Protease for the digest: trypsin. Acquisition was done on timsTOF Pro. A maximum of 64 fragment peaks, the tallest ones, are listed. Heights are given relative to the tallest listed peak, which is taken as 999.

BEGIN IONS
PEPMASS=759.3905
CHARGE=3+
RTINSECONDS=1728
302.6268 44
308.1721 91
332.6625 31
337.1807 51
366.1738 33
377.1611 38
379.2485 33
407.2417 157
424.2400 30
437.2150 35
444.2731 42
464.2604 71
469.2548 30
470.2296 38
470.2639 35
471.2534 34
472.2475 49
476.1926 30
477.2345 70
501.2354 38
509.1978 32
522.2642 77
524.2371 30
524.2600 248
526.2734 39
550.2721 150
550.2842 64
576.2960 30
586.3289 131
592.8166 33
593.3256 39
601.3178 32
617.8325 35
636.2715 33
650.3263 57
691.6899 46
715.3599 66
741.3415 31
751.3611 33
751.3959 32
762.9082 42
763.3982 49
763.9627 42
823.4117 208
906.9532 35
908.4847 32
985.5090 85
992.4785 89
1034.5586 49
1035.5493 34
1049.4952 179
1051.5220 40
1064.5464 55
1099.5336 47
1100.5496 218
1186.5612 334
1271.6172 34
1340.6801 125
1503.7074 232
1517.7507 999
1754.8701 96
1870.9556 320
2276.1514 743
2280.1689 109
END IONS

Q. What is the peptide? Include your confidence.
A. AHVVGHAAGGNAGLQLALDHPDR (confident, 99%)

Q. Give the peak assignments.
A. 524.26 y4 | 823.41 y7 | 1064.55 y9 | 617.83 y11++ | 906.95 y18++ | 308.17 b3 | 407.24 b4 | 464.26 b5 | 601.32 b6 | 1099.53 b13 | 550.27 b13++ | 1340.68 b15 | 762.91 b17++ | 1051.52 b22++ | 477.23 b11-H2O++ | 985.51 b21-NH3++ | 2276.15 p | 366.17 LDH internal | 437.22 ALDH internal

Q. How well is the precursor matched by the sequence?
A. Theoretical m/z 759.3929; mass error -3.2 ppm.

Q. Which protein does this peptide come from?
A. Putative carbamate hydrolase RutD (rutD, B8H1Q3), residues 93 to 115.

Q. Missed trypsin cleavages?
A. None were missed.

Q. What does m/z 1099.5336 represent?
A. Assignment for m/z 1099.5336: b13, i.e. the first 13 residues (AHVVGHAAGGNAG), charge 1+.